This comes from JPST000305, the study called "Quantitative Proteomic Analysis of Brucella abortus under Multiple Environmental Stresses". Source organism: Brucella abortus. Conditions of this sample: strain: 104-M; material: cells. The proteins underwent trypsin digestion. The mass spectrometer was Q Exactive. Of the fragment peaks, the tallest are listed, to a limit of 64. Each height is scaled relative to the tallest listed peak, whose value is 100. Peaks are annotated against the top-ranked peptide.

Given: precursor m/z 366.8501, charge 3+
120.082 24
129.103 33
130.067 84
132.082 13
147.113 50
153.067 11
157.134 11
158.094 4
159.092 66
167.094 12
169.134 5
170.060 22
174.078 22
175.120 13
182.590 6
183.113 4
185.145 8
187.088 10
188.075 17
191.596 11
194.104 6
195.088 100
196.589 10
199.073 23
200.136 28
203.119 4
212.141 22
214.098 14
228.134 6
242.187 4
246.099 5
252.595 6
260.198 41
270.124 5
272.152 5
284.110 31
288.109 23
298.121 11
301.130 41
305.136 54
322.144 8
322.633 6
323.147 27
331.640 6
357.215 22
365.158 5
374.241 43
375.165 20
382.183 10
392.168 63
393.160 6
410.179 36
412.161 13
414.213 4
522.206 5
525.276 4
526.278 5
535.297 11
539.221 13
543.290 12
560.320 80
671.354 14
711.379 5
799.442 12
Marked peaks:
y1 147.113
y2 260.198
y3 374.241
y4 560.320
b2 195.088
b3 323.147
b4 410.179
b5 539.221
y1-H2O 129.103
y2-H2O 242.187
y3-NH3 357.215
y4-NH3 543.290
y4-NH3++ 272.152
y5-H2O 671.354
b3-H2O 305.136
b4-H2O 392.168
b4-H2O++ 196.589
a2 167.094
a4 382.183
internal NL 228.134
internal WN 301.130
internal WNL 414.213
imm W 159.092
Possible sequences:
1. HGQSEWNLK (0.99)
Modified residues: none
Precursor error: +2.8 ppm
Explained intensity: 58%
Bonds covered: 7 of 8
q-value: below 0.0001
Species: Brucella abortus
Neutral mass: 1097.528 Da